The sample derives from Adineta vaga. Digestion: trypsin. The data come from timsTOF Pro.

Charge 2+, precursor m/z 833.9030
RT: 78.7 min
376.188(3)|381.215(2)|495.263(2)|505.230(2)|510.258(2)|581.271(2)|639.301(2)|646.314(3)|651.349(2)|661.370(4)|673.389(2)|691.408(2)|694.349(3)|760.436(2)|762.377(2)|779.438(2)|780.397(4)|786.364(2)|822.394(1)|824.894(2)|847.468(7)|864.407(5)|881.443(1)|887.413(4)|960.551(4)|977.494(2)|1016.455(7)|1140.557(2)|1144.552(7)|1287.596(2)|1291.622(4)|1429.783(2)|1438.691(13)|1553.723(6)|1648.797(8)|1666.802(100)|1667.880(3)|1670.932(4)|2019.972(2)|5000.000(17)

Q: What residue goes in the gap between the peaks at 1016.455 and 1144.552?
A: The spacing of 128.097 matches lysine (K), whose residue mass is 128.095.

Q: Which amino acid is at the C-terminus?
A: That is lysine (K).

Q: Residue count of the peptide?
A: Length: 13 residues.

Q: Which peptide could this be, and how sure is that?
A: LDFFKETFEEFSK, very high, 99%

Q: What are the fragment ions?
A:
1666.80 prec+
1438.69 y11+
1016.46 y8+
1144.55 y9+
1553.72 y12+
864.41 b7-NH3+
887.41 y7+
1291.62 y10+
780.40 b6+
376.19 b3+
646.31 y10++
786.36 y6+
824.89 prec-H2O++
381.22 y3+
510.26 y4+
651.35 b5+
639.30 y5+
762.38 b6-H2O+
881.44 b7+

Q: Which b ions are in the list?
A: b3, b5, b6 and b7.

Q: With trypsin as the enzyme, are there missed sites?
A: The sequence shows 1: after K5.